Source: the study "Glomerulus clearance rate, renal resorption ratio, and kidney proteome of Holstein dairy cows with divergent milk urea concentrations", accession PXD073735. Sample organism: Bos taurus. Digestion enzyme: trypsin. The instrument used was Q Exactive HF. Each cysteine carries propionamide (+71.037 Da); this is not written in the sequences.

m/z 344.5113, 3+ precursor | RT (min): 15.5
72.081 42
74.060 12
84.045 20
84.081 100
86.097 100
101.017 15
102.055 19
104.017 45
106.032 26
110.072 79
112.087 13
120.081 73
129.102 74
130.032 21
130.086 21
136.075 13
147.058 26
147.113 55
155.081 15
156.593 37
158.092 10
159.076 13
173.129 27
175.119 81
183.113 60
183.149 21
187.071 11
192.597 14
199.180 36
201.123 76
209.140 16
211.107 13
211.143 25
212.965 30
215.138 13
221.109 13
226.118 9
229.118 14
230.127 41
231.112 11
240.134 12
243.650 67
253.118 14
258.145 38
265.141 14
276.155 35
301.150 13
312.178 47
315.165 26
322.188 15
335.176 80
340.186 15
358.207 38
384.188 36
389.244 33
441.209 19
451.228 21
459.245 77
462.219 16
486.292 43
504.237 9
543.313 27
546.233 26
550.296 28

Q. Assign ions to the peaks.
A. 147.113 = y1 | 74.060 = y1(2+) | 276.155 = y2 | 486.292 = y4 | 243.650 = y4(2+) | 543.313 = y5 | 315.165 = b3 | 546.233 = b5 | 129.102 = y1-18 | 130.086 = y1-17 | 258.145 = y2-18 | 226.118 = b2-18 | 340.186 = int PLE | 84.045 = E-18 immonium | 84.081 = K-17 immonium | 86.097 = L/I immonium | 102.055 = E immonium

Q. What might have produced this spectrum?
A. KDACGPLEK
Estimated confidence: firm, 99%

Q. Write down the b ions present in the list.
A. b3 and b5.

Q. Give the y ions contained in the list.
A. y1, y2, y4 and y5.

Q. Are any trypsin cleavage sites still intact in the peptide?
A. The sequence shows 1: after K1.